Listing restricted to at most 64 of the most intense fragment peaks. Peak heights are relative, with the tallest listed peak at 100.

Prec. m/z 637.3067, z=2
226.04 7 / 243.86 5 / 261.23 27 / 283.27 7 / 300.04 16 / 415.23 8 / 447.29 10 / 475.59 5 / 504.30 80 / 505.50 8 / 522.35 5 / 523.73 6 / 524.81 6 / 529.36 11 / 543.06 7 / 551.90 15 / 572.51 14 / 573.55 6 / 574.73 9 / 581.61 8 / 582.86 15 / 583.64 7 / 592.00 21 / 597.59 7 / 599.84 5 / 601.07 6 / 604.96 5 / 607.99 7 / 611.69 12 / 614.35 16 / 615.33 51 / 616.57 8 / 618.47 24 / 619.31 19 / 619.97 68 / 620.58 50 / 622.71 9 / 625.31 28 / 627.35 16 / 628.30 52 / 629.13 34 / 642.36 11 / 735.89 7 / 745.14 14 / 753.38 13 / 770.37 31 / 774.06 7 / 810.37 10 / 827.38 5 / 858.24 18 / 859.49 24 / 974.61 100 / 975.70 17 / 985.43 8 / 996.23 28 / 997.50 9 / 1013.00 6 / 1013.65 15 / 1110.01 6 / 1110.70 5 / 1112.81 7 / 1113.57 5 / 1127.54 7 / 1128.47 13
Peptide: (+57.02)-NQDNLQGWNK
Match confidence: 80%
Other possibilities: none in contention
Annotation: {"261.23": "y2", "447.29": "y3", "504.30": "y4", "859.49": "y7", "974.61": "y8", "551.90": "y9(2+)", "300.04": "b2", "415.23": "b3", "529.36": "b4", "642.36": "b5", "770.37": "b6", "827.38": "b7", "1013.65": "b8", "1127.54": "b9", "615.33": "y5-NH3", "283.27": "b2-NH3", "625.31": "b5-NH3", "753.38": "b6-NH3", "810.37": "b7-NH3", "1110.70": "b9-NH3", "614.35": "a5 or y5-H2O", "628.30": "p-H2O(2+)", "975.70": "y8 13C"}

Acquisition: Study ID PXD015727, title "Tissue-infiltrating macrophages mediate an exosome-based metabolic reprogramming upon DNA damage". The sample analysed here came from Mus musculus. Proteins were proteolysed with trypsin. The mass spectrometer was LTQ Orbitrap. Fragment masses are of low resolution, good to about 0.5 m/z.